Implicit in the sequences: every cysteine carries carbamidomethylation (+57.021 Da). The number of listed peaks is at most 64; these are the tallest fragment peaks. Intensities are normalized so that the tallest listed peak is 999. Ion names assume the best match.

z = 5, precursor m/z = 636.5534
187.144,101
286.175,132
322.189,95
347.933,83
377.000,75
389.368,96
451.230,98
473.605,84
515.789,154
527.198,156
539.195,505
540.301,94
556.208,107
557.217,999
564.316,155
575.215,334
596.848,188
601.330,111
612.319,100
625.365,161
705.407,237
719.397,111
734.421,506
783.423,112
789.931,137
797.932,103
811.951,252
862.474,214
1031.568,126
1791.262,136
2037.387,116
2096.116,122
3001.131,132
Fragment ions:
- y(2) +FR, 322.189
- y(3) +E, 451.230
- y(4) +I, 564.316
- y(6) +GL, 734.421
- y(7) +Q, 862.474
- y(9)²⁺ +PA, 515.789
- b(10)²⁺, 540.301
- b(11)²⁺ +L, 596.848
- b(12)²⁺ +G, 625.365
- b(14)²⁺ +ST, 719.397
- b(15)²⁺ +Q, 783.423
- b(16)²⁺ +G, 811.951
- int. TIA, 286.175
Possible peptides: {"IRQTVNRGPGLGSTQGQTIALPAQGLIEFR": 0.90}
Modified residues: none
Chemical formula: C138H232N44O42
Share of listed intensity explained: 37%
Backbone bonds with an ion: 12 of 29
Taxon: Homo sapiens
Measured neutral mass: 3177.731 Da
Residues whose order the peaks leave open: I1-G10, S13-T14, Q17-L21, P22-A23, G25-L26, F29-R30

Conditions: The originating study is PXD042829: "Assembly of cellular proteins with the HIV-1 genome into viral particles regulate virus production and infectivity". Biological source: Homo sapiens. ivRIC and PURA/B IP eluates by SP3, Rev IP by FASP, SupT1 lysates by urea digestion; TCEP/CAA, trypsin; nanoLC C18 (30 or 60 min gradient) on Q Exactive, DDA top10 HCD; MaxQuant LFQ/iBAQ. Sample conditions: strain: Jurkat Flp-In T-REx; material: GFP-trap immunoprecipitate from cell lysate. The enzyme used for digestion was trypsin. The experiment used Q Exactive as its mass spectrometer. Charge deconvolution was applied to those fragments whose charge was readable.